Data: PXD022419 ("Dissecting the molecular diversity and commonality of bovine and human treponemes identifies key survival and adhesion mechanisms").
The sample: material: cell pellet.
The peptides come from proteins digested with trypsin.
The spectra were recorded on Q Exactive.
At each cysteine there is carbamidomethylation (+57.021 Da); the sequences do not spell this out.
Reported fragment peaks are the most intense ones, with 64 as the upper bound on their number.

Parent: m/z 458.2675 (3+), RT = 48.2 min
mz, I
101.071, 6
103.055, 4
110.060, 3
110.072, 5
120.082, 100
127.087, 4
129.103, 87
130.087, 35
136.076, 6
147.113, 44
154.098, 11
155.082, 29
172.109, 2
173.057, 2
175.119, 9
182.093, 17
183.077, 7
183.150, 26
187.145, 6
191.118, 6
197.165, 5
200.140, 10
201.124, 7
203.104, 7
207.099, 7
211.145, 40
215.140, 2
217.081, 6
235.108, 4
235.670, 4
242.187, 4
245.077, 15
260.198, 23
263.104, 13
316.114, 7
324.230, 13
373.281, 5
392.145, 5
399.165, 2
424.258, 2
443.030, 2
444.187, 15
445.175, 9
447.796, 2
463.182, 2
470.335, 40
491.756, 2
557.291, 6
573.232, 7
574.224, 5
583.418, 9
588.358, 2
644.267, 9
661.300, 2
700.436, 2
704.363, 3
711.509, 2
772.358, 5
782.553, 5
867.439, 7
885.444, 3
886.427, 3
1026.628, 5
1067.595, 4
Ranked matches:
#1 QAFDEAKIPLIK	99%
PTMs: none
Molecular formula: C64H105N15O18
Calculated monoisotopic mass: 1371.7762 Da
Backbone bonds with an ion: 8 of 11
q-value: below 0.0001
Protein match: (R)-2-hydroxyglutaryl-CoA dehydratase subunit beta (hgdB, A0A0B7GRP3)
Location: 342-353
Precursor neutral mass: 1371.781 Da
Order not fixed by the main ion series: Q1-F3, D4-E5
Ion assignments: imm F (120.082), y1-H2O (129.103), y1 (147.113), y4 (470.335), int. IP (211.145), y1-NH3 (130.087), int. IP-CO (183.150), y2 (260.198), b2-H2O (182.093), b4-H2O (444.187), int. DE (245.077), int. IPL (324.230), int. FD (263.104), int. AK (200.140), b4-NH3 (445.175), y5 (583.418), b6-H2O (644.267), b5-H2O (573.232), int. DEA (316.114), b2-NH3 (183.077), a1 (101.071), y3²⁺ (187.145), int. DE-CO (217.081), b7-H2O (772.358), int. FDE (392.145), y3 (373.281), y9 (1026.628), y7 (782.553), int. FD-CO (235.108), y2-H2O (242.187), y4²⁺ (235.670), b8-H2O (885.444), b8-NH3 (886.427), int. AFDE (463.182), a2 (172.109), b9-H2O²⁺ (491.756), y6 (711.509)